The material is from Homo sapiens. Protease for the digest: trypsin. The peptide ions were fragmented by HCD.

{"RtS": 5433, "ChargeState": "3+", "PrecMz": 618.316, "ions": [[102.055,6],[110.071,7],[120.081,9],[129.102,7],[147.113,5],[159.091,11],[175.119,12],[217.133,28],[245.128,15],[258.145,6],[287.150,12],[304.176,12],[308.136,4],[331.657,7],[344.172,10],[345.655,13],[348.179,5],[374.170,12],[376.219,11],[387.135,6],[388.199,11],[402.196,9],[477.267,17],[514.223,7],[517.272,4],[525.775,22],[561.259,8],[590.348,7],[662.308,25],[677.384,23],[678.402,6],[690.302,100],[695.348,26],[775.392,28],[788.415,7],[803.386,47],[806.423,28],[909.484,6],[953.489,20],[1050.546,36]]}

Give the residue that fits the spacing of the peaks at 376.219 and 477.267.
The residue mass of threonine (T) is 101.048, which matches the gap of 101.048.

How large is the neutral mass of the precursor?
Multiplying (m/z − 1.00728) by 3 gives a neutral mass of 1851.926 Da.

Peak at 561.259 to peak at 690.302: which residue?
The step is 129.043; glutamate (E) has residue mass 129.043 and matches it.

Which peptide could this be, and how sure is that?
FRPC(cam)EIPFESLTTQK (confident, 99%)

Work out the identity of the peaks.
147.113 = y1 | 376.219 = y3 | 477.267 = y4 | 590.348 = y5 | 677.384 = y6 | 806.423 = y7 | 953.489 = y8 | 1050.546 = y9 | 525.775 = y9^2 | 304.176 = b2 | 561.259 = b4 | 690.302 = b5 | 345.655 = b5^2 | 803.386 = b6 | 402.196 = b6^2 | 129.102 = y1-H2O | 258.145 = y2-NH3 | 788.415 = y7-H2O | 287.150 = b2-NH3 | 662.308 = a5 | 775.392 = a6 | 217.133 = internal-PF-CO | 245.128 = internal-PF | 374.170 = internal-PFE | 387.135 = internal-PC(cam)E | 102.055 = Imm-E | 120.081 = Imm-F

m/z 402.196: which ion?
The signal at m/z 402.196 corresponds to b6^2, namely the first 6 residues (FRPCEI), charge 2+.